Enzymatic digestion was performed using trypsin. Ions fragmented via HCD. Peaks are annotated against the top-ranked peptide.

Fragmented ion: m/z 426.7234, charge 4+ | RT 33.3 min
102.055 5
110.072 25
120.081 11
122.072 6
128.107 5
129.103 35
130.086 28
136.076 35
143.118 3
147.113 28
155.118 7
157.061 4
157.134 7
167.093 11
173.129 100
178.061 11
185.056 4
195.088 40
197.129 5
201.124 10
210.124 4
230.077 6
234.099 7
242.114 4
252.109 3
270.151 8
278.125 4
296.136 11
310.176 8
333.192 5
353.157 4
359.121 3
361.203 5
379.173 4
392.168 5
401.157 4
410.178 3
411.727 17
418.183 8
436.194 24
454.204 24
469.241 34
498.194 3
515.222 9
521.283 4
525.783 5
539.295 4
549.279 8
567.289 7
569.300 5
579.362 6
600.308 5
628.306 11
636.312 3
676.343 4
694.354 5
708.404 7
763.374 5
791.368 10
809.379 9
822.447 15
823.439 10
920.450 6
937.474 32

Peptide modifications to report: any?
Yes. Mods: deamidation on N9.

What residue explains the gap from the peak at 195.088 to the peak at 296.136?
Difference 101.048, in line with threonine (T) (residue mass 101.048).

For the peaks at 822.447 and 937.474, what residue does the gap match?
The spacing comes out at 115.027. That corresponds to asparagine (N) with deamidation, residue mass 115.027.

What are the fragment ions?
  102.055 imm(E)
  110.072 imm(H)
  129.103 y(1)-H2O+
  130.086 y(1)-NH3+
  136.076 imm(Y)
  147.113 y(1)+
  167.093 a(2)+
  173.129 internal-LS-CO
  195.088 b(2)+
  201.124 internal-LS
  230.077 internal-N[Deamidated]N
  278.125 b(3)-H2O+
  296.136 b(3)+
  310.176 y(2)+
  359.121 internal-N[Deamidated]NE
  379.173 b(4)-H2O+
  411.727 y(6)++
  436.194 b(5)-H2O+
  454.204 b(5)+
  469.241 y(7)++
  515.222 internal-N[Deamidated]NER
  525.783 y(8)++
  539.295 a(6)+
  549.279 b(6)-H2O+
  567.289 b(6)+
  569.300 y(9)++
  579.362 y(4)+
  636.312 b(7)-H2O+
  708.404 y(5)+
  822.447 y(6)+
  920.450 y(7)-NH3+
  937.474 y(7)+

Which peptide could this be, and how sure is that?
GHTTGLSLN[Deamidated]NERLYK
Estimated confidence: 98%

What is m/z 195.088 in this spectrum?
Ion b(2)+ is the peak at m/z 195.088: the first 2 residues (GH), charge 1+.

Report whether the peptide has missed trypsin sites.
n = 1; after R12.

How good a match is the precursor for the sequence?
Error in ppm: +0.4 (calculated m/z 426.7232).